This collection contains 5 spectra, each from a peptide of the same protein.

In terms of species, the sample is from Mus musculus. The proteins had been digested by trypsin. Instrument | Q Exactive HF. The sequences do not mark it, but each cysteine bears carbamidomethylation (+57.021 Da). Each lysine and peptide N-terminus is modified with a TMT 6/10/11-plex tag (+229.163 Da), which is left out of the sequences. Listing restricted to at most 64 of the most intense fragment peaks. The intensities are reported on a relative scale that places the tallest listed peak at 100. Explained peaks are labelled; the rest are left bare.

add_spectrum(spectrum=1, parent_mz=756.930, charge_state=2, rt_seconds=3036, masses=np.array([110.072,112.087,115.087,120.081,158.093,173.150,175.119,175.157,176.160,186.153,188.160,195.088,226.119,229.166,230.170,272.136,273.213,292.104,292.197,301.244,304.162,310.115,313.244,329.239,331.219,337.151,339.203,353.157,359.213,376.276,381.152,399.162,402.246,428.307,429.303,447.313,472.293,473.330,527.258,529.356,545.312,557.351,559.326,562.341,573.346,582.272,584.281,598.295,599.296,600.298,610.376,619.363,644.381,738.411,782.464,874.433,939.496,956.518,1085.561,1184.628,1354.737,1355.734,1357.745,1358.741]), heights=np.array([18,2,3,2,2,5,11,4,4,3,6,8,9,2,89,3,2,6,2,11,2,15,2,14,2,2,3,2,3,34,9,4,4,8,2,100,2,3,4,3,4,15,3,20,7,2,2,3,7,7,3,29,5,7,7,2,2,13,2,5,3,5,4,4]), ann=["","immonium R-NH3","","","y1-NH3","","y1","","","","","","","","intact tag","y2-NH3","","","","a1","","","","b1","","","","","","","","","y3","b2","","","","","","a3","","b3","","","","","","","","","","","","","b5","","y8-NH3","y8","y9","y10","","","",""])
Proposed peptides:
1. VVEPQISELNR | probable

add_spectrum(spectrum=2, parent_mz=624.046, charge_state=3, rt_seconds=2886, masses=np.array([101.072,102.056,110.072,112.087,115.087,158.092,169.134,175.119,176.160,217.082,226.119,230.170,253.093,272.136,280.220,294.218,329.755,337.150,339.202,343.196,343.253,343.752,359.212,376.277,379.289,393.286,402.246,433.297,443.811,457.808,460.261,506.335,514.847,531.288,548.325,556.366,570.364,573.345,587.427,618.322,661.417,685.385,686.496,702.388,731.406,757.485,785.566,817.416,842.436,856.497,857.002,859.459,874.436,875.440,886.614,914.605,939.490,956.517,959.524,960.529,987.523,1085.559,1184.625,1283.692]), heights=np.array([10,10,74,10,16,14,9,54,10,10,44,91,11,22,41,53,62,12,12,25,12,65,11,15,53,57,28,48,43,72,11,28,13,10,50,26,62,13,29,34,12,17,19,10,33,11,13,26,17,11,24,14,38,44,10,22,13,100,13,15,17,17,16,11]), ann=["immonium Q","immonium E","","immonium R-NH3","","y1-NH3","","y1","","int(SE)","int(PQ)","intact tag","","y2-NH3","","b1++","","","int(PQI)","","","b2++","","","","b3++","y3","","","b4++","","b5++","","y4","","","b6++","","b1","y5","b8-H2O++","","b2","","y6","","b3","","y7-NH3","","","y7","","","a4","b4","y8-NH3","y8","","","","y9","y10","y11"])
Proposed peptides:
1. KVVEPQISELNR | secure

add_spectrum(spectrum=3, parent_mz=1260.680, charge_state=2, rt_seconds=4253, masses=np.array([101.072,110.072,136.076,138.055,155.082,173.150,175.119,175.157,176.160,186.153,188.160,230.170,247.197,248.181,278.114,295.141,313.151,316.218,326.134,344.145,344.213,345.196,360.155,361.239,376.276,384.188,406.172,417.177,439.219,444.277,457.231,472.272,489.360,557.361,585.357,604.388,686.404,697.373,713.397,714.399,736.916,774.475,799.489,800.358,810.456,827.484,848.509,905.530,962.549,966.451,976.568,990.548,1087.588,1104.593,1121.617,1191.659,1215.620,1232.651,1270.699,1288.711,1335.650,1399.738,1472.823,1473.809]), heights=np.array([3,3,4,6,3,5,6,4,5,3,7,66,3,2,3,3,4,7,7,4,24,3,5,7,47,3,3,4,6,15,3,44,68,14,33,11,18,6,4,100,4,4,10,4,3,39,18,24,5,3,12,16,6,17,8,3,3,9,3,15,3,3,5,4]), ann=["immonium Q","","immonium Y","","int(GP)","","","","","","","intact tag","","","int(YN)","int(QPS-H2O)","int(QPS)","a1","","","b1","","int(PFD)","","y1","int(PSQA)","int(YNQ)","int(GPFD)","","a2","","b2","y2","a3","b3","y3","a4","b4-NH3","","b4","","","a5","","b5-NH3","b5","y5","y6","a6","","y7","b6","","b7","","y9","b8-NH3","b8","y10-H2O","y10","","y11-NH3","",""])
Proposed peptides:
1. NQLEIYNQPSQAGPFDIK | secure

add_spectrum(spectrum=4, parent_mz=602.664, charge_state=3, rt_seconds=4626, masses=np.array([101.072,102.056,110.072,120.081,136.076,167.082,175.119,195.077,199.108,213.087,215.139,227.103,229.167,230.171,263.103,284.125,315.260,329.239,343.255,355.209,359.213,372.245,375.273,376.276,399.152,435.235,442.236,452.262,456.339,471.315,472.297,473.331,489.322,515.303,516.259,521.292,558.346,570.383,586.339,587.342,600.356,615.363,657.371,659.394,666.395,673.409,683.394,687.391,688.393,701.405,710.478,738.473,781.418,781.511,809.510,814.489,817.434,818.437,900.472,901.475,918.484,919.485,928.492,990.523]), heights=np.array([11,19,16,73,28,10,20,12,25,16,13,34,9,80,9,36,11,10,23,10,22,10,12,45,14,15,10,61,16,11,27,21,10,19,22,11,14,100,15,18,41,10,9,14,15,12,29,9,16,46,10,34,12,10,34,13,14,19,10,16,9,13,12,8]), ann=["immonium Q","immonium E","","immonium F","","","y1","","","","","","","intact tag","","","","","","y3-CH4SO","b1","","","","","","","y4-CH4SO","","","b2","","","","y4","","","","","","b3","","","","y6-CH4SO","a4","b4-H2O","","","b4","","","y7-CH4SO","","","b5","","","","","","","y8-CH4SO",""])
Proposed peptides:
1. ELQTIFDTLPPM(ox)R | secure

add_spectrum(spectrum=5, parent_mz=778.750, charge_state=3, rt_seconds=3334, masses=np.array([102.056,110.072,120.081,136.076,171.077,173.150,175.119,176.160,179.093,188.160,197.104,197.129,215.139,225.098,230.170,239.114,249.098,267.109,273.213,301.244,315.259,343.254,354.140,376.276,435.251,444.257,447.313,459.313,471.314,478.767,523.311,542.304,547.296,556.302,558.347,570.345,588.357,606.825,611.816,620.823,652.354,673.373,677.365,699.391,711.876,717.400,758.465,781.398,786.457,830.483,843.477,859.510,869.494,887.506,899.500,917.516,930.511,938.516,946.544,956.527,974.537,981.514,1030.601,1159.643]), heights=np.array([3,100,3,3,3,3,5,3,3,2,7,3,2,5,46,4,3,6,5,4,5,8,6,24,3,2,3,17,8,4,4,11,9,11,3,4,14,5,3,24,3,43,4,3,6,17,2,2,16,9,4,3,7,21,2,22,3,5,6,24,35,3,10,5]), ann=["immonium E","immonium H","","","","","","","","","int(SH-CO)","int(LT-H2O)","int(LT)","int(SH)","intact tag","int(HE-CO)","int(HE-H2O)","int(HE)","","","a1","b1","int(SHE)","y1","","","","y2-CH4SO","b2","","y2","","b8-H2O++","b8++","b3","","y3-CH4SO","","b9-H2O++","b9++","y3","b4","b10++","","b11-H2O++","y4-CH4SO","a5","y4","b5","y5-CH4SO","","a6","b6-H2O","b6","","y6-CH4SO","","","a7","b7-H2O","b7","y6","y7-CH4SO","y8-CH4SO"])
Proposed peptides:
1. IQSDLTSHEISLEEM(ox)K | secure

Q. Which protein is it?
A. Dystrophin (Dmd, P11531).